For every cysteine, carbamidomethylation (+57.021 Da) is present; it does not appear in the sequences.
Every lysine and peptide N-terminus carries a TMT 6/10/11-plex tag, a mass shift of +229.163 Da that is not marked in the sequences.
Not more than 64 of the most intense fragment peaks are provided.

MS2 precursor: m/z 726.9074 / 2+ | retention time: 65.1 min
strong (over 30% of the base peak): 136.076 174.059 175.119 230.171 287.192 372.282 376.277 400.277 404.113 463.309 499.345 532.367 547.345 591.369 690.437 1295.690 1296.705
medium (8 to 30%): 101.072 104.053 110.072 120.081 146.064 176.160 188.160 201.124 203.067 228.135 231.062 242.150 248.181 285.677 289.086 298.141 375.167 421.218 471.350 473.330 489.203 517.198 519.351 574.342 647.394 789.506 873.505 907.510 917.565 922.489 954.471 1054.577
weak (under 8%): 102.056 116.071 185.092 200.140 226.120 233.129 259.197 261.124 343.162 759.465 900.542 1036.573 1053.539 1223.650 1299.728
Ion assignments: 175.119 y1, 954.471 y7, 1053.539 y8, 287.192 b1, 400.277 b2, 499.345 b3, 759.465 b5, 873.505 b6, 1036.573 b7, 259.197 a1, 372.282 a2, 471.350 a3, 375.167 int. PYN, 102.056 imm(E), 136.076 imm(Y), 230.171 whole tag
Shortlist:
1. GLVPYNYLER | 99%
Chemical formula: C65[13C]4H106N15[15N]O18
Calculated monoisotopic mass: 1451.7976 Da
Error: +1.9 ppm
Order taken from the database: P4-Y5, L8-E9
Another precursor seems to contribute: GLFPYDGVK [z=2] - 376.277 y1, 532.367 y3, 547.345 b3, 647.394 y4, 907.510 y6, 922.489 b6, 1054.577 y7

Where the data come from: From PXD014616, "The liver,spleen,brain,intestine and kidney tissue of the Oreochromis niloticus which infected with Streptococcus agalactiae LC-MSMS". Sample organism: Oreochromis niloticus niloticus. Sample details: fraction: 5. Digested with trypsin. Spectra from Q Exactive, fragmentation method HCD.